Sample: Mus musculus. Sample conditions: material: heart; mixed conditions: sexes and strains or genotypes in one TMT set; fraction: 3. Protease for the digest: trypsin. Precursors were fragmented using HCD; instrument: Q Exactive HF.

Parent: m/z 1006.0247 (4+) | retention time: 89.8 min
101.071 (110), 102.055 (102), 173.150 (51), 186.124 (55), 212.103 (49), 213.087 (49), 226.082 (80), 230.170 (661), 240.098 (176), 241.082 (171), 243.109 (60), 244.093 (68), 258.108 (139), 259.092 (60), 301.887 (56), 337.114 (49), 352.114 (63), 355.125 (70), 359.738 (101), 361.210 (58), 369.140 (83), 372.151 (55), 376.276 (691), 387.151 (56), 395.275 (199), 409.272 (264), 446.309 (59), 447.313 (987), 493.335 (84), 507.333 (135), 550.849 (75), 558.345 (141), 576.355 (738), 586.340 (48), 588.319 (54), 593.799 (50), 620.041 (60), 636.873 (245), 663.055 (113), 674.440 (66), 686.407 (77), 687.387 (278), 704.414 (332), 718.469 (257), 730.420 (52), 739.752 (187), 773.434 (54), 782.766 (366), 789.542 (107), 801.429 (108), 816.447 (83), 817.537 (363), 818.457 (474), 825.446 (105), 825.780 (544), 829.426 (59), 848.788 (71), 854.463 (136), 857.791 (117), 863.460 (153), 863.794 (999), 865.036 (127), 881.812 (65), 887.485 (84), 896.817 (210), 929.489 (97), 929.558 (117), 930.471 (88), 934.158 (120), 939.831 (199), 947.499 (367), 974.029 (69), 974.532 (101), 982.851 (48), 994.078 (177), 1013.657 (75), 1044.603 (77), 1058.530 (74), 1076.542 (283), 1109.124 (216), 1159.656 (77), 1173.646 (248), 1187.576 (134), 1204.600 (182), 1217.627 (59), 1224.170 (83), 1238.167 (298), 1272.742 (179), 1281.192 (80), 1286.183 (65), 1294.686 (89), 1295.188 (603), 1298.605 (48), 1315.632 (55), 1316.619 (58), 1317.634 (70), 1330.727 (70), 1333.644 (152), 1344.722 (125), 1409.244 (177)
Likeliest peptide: (tmt)-MK(tmt)VPVSGDVK(tmt)EETEEENVEQEENQEAK(tmt) - confident
Modifications: a TMT 6/10/11-plex tag on the N-terminus, a TMT 6/10/11-plex tag on K2, a TMT 6/10/11-plex tag on K10 and a TMT 6/10/11-plex tag on K27
Formula: C159[13C]16H286N38[15N]4O62S
Monoisotopic mass: 4020.0657 Da
Precursor mass error: +1.0 ppm
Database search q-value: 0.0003
Protein's organism: Mus musculus
Observed mass: 4020.070 Da
Fragment ions:
376.276: y1
447.313: y2
576.355: y3
704.414: y4
818.457: y5
947.499: y6
1076.542: y7
1204.600: y8
1333.644: y9
361.210: b1
718.469: b2
359.738: b2^2
817.537: b3
409.272: b3^2
1013.657: b5
507.333: b5^2
550.849: b6^2
1272.742: b8
636.873: b8^2
686.407: b9^2
865.036: b10^2
929.558: b11^2
620.041: b11^3
994.078: b12^2
663.055: b12^3
1044.603: b13^2
1109.124: b14^2
739.752: b14^3
1173.646: b15^2
782.766: b15^3
1238.167: b16^2
825.780: b16^3
1295.188: b17^2
863.794: b17^3
1344.722: b18^2
896.817: b18^3
1409.244: b19^2
939.831: b19^3
558.345: y3-18
687.387: y4-17
801.429: y5-17
929.489: y6-18
930.471: y6-17
1058.530: y7-18
1187.576: y8-17
593.799: y8-18^2
1315.632: y9-18
1316.619: y9-17
1286.183: b17-18^2
789.542: a3
226.082: internal EN-18
240.098: internal EQ-18
241.082: internal EE-18
243.109: internal NQ
244.093: internal EN
258.108: internal EQ
259.092: internal EE
369.140: internal EQE-18
372.151: internal ENQ
387.151: internal EQE
101.071: imm. Q
102.055: imm. E
230.170: whole tag
1317.634: y9-17+i